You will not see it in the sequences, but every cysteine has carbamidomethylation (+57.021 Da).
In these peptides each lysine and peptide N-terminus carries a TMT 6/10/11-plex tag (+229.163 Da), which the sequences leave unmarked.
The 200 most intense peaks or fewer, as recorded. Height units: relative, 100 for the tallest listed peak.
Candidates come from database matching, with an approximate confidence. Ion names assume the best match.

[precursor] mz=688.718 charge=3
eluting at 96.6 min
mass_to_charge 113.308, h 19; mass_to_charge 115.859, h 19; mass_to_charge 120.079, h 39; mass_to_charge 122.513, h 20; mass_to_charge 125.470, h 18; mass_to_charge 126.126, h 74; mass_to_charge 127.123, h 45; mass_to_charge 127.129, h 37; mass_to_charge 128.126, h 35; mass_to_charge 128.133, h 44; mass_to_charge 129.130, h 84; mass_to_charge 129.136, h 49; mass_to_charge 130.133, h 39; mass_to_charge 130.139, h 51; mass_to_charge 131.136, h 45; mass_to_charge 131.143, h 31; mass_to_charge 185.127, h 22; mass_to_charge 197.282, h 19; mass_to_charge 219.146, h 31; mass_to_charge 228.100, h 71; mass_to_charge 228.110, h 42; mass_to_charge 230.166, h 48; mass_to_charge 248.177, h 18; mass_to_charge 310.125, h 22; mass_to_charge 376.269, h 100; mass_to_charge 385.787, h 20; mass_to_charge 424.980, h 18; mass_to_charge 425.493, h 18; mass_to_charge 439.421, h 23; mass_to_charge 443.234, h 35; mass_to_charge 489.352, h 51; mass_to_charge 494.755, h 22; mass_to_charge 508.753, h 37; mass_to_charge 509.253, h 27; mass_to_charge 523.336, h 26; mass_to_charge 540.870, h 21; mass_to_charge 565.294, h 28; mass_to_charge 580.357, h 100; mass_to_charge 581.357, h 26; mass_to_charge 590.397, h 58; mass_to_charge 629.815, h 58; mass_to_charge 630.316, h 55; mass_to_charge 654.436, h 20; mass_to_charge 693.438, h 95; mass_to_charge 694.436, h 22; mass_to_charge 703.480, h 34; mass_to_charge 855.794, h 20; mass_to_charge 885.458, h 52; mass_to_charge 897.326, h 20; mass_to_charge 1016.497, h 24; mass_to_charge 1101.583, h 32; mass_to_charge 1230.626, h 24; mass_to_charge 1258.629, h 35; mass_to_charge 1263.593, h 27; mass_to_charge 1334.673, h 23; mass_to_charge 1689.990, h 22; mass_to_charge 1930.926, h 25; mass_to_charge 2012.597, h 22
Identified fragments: {"376.269": "y1", "523.336": "y2", "580.357": "y3", "693.438": "y4", "885.458": "b6", "443.234": "b6^2+", "1016.497": "b7", "508.753": "b7^2+", "565.294": "b8^2+", "1258.629": "b9", "629.815": "b9^2+", "1230.626": "a9", "120.079": "immonium F", "230.166": "cleaved tag", "126.126": "reporter", "127.123": "reporter", "127.129": "reporter", "128.126": "reporter", "128.133": "reporter", "129.130": "reporter", "129.136": "reporter", "130.133": "reporter", "130.139": "reporter", "131.136": "reporter", "131.143": "reporter", "509.253": "b7^2+ isotope", "581.357": "y3 isotope", "630.316": "b9^2+ isotope", "694.436": "y4 isotope"}
Leading candidate: RNAAENMLEILGFK - 99%
Mods: only the fixed ones
Formula: C86[13C]8H156N22[15N]2O25S
Matched intensity: 64%
Source protein: Double-stranded RNA-binding protein Staufen homolog 1 (Stau1, Q9Z108)
Residues: 252-265
Species: Mus musculus
Precursor neutral mass: 2063.132 Da
Residues whose order the peaks leave open: R1-N6

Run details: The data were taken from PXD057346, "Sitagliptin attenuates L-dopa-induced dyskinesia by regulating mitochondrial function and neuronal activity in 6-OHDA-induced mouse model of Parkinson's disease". The biological source of the sample is Mus musculus. Experimental condition: run type: fraction series; material: striatum; mixed conditions: vehicle + L-dopa and sitagliptin + L-dopa; fraction: fraction 03. The sample was digested using trypsin. Instrument = Orbitrap Exploris 240; fragmentation = HCD.